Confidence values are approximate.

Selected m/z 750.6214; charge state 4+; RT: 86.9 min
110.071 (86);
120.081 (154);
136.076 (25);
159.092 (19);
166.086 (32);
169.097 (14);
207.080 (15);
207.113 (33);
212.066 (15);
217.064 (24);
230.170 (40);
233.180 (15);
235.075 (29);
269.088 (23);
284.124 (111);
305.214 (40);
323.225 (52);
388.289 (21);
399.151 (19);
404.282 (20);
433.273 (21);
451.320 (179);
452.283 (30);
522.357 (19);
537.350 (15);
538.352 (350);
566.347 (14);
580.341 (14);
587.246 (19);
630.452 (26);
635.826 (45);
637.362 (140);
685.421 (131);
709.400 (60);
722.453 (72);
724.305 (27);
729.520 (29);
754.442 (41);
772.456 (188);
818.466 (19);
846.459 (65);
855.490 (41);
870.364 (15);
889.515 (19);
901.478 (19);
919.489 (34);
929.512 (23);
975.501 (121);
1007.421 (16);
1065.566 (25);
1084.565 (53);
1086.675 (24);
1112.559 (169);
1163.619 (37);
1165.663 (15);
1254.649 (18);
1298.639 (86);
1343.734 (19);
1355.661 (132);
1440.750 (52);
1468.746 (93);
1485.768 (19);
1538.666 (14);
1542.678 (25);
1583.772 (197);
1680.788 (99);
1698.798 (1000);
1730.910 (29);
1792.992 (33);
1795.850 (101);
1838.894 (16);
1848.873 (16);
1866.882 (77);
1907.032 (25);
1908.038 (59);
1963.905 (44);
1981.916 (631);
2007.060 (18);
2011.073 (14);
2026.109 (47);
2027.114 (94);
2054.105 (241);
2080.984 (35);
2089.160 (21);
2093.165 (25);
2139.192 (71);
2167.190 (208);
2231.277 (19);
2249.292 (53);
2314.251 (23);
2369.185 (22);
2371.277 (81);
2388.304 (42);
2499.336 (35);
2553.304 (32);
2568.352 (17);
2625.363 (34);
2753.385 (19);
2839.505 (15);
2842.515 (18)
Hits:
1. (+304.21)-FWAHEHWGLDDPADVM(+15.99)SFSK(+304.21) (confident)
Elemental formula: C126[13C]14H197N29[15N]4O38S
Intensity explained: 67%
Backbone bonds with an ion: 18 of 19
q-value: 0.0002
Protein: 4-aminobutyrate aminotransferase, mitochondrial (Abat, P50554)
Taxon: Rattus norvegicus
Order taken from the database: W2-A3
Labelled peaks:
- imm. H, 110.071
- imm. F, 120.081
- imm. W, 159.092
- internal PA, 169.097
- internal M(+15.99)S-CO, 207.080
- internal M(+15.99)S-H2O, 217.064
- internal M(+15.99)S, 235.075
- internal DPA, 284.124
- whole tag, 305.214
- internal DDPA, 399.151
- y1, 451.320
- b1, 452.283
- y2, 538.352
- y3, 685.421
- b3, 709.400
- y4-H2O, 754.442
- y4, 772.456
- a4, 818.466
- b4, 846.459
- y5-CH4SO, 855.490
- y5-H2O, 901.478
- y5, 919.489
- b5, 975.501
- a6, 1084.565
- b6, 1112.559
- b7, 1298.639
- b8, 1355.661
- a9, 1440.750
- b9, 1468.746
- b10, 1583.772
- b11-H2O, 1680.788
- b11, 1698.798
- b12, 1795.850
- a13, 1838.894
- b13-H2O, 1848.873
- b13, 1866.882
- b14-H2O, 1963.905
- b14, 1981.916
- b15, 2080.984

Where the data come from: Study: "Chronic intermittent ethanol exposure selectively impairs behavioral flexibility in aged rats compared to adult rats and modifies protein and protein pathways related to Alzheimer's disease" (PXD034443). The sample analysed here came from Rattus norvegicus. The sample: material: hippocampus; time: young adult (8 weeks old at start); tmt mix: ethanol gavage and water gavage rats; fraction: 7. The protein sample was treated with trypsin for digestion. MS used: Q Exactive HF.